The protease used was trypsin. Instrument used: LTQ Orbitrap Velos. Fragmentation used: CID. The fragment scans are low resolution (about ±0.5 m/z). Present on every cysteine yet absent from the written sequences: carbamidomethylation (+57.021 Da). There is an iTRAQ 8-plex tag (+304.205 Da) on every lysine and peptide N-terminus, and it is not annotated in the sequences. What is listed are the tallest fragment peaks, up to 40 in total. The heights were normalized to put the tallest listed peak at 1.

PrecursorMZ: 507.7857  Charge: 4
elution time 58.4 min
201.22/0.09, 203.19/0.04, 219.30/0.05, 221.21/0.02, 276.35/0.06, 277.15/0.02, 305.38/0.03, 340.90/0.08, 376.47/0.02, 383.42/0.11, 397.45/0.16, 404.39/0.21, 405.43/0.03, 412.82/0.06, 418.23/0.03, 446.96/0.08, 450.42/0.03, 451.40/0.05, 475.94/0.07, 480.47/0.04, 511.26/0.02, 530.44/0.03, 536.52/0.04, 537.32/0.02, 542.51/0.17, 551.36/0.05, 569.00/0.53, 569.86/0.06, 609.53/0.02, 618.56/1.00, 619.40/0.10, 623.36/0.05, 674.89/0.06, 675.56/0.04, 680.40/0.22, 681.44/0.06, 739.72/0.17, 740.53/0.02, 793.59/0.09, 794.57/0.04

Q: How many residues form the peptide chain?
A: 12 residues.

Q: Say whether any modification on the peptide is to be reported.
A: Yes. Modification entry: oxidation on M2.

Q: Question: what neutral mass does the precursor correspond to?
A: Computed: 2027.114 Da. Method: (m/z − 1.00728) × 4.

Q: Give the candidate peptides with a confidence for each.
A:
* VM[+15.9949]EIVDADEKVR: 99%

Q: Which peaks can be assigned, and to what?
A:
y8²⁺ 618.56
y7²⁺ 569.00
b3 680.40
b1 404.39
y10²⁺ 739.72
y11³⁺ 542.51
b4²⁺ 397.45
b4 793.59
b3²⁺ 340.90
y9²⁺ 674.89
b3 isotope 681.44
b2 551.36
b4 isotope 794.57
b1 isotope 405.43

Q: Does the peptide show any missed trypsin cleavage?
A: missed=1; after K10.

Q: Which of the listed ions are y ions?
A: y7, y8, y9, y10 and y11.

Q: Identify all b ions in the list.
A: b1, b2, b3 and b4.